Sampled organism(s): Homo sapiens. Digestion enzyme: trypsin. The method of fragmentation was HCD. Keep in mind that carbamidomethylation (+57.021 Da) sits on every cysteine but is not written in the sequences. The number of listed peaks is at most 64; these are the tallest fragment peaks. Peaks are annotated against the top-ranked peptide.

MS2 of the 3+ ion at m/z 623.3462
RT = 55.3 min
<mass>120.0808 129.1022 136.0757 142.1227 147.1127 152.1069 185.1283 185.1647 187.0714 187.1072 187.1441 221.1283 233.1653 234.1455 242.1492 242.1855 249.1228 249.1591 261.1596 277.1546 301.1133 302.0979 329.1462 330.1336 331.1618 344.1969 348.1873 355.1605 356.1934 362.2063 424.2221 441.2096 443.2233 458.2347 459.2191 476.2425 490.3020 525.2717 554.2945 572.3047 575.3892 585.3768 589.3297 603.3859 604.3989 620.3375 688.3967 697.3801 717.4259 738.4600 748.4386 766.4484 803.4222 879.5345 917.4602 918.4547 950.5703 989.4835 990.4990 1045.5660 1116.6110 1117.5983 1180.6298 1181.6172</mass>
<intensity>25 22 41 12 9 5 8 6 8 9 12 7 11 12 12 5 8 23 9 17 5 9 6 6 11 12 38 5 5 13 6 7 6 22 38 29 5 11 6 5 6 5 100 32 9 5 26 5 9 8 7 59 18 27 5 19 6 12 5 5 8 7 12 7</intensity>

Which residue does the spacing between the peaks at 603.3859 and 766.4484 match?
The two peaks differ by 163.0625; this matches tyrosine (Y), residue mass 163.0633.

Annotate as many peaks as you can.
y1 (147.1127) | y2 (234.1455) | y3 (348.1873) | y4 (476.2425) | y5 (589.3297) | y6 (688.3967) | y7 (803.4222) | y8 (918.4547) | y9 (989.4835) | b2 (242.1855) | b4 (490.3020) | b5 (603.3859) | b6 (766.4484) | b7 (879.5345) | b8 (950.5703) | b10 (1180.6298) | y1-H2O (129.1022) | y3-NH3 (331.1618) | y4-H2O (458.2347) | y4-NH3 (459.2191) | y5-NH3 (572.3047) | b5-H2O (585.3768) | b6-H2O (748.4386) | a5 (575.3892) | internal LA (185.1283) | internal AN(deam) (187.0714) | internal TF-CO (221.1283) | internal FL-CO (233.1653) | internal IQ (242.1492) | internal TF (249.1228) | internal LY-CO (249.1591) | internal FL (261.1596) | internal LY (277.1546) | internal AN(deam)D (302.0979) | internal LTF-H2O (344.1969) | internal IQN (356.1934) | internal LTF (362.2063) | internal FLY (424.2221) | internal IQNS (443.2233) | internal TFLY (525.2717) | imm(F) (120.0808) | imm(Y) (136.0757)

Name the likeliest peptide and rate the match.
KLTFLYLAN(deam)DVIQNSK [very likely, 90%]

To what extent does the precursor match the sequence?
Error +4.1 ppm vs. calculated m/z 623.3436.

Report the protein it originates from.
Regulation of nuclear pre-mRNA domain-containing protein 1B (RPRD1B, Q9NQG5), residues 56 to 71 (not unique: other genes encoding it, 1).

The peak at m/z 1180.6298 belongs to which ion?
That peak, m/z 1180.6298, is b10: the first 10 residues (KLTFLYLAND), charge 1+.